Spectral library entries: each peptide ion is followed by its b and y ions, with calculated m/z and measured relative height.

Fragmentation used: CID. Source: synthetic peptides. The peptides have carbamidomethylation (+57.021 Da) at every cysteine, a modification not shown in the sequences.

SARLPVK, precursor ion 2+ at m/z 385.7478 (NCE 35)
147.113/220 y1
159.076/10 b2
246.181/20 y2
263.161/150 b5++
306.713/30 y5++
312.695/30 b6++
315.178/40 b3
342.232/30 y6++
343.234/70 y3
428.262/100 b4
456.318/30 y4
525.314/20 b5
612.419/30 y5
624.383/999 b6

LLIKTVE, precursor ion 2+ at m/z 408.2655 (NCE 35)
148.060/43 y1
227.175/380 b2
247.129/22 y2
295.181/22 y5++
340.259/33 b3
476.271/87 y4
569.402/43 b5
589.356/999 y5
668.471/87 b6
702.440/174 y6

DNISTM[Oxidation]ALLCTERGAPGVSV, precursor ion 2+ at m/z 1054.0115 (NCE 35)
458.261/739 y5
529.298/10 y6
586.320/20 y7
742.421/70 y8
749.313/20 b7
825.385/100 b15++
862.398/50 b8
871.463/40 y9
873.911/20 b16++
902.422/90 b17++
939.477/30 y18++
951.956/979 b18++
972.511/80 y10
975.482/70 b9
995.472/180 b19++
996.498/60 y19++
1132.542/150 y11
1135.512/20 b10
1236.560/10 b11
1245.626/90 y12
1358.710/20 y13
1365.603/20 b12
1429.747/20 y14
1521.704/70 b13
1578.725/30 b14
1649.762/999 b15

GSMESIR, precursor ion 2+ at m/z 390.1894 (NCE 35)
145.061/70 b2
175.119/70 y1
276.101/40 b3
288.203/60 y2
318.163/999 y5++
361.679/160 y6++
375.235/330 y3
405.144/110 b4
492.176/40 b5
504.278/529 y4
605.260/40 b6
635.318/300 y5

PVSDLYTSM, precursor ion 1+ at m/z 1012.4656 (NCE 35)
284.160/20 b3
338.138/20 y3
399.187/549 b4
501.201/30 y4
512.271/420 b5
614.285/50 y5
675.335/999 b6
729.312/20 y6
776.383/549 b7
816.344/60 y7
863.415/500 b8

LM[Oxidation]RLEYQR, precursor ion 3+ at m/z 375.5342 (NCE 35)
175.119/20 y1
209.118/20 b3++
233.624/40 y3++
265.660/20 b4++
298.145/40 y4++
303.178/70 y2
330.181/200 b5++
354.687/639 y5++
411.713/20 b6++
417.228/20 b3
432.738/400 y6++
466.241/280 y3
475.742/10 b7++
506.256/999 y7++
530.312/20 b4
595.283/60 y4
659.354/30 b5

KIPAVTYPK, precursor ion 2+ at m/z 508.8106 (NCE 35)
242.186/130 b2
244.166/20 y2
388.221/170 y7++
444.763/100 y8++
607.345/10 y5
678.382/10 y6
773.456/20 b7
775.435/999 y7
888.519/110 y8